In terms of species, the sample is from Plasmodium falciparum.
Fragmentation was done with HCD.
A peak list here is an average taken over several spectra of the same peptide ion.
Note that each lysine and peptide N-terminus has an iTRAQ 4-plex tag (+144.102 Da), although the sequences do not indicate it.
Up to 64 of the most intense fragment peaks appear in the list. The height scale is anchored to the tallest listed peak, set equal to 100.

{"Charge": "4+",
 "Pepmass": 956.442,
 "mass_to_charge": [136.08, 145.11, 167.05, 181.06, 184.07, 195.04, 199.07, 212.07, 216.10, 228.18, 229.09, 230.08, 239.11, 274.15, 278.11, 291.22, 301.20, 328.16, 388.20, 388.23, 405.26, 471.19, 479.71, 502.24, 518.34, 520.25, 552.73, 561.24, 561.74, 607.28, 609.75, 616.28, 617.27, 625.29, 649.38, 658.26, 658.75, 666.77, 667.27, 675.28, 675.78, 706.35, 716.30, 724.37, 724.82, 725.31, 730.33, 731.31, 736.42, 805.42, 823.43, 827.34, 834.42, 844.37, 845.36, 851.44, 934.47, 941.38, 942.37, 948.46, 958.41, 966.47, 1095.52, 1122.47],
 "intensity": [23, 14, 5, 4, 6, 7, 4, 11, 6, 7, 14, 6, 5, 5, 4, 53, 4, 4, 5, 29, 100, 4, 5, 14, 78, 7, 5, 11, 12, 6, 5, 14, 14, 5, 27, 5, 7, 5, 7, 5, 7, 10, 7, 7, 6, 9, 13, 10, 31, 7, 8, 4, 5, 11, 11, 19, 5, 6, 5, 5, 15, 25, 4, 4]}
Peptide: ENNNNNNYNNVQPTTHTSVVTNNEDDSMINK - 0.99
Mods: only the fixed ones
Calculated mass: 3821.7391 Da
Cleavages seen: 15 of 30
Order taken from the database: Y8-N23
What each peak is:
ion	m/z
Imm-Y	136.08
tag ion	145.11
internal TN	216.10
internal NN	229.09
internal TH	239.11
b1	274.15
internal NY	278.11
y1	291.22
internal NNV	328.16
b2	388.20
y2-NH3	388.23
y2	405.26
b3	502.24
y3	518.34
b4	616.28
internal PTTHTS	625.29
y4	649.38
b5	730.33
y5	736.42
b6-NH3	827.34
y6-NH3	834.42
b6	844.37
b6 13C	845.36
y6	851.44
b7-NH3	941.38
b7-NH3 13C	942.37
y7-H2O	948.46
b7	958.41
y7	966.47
y8	1095.52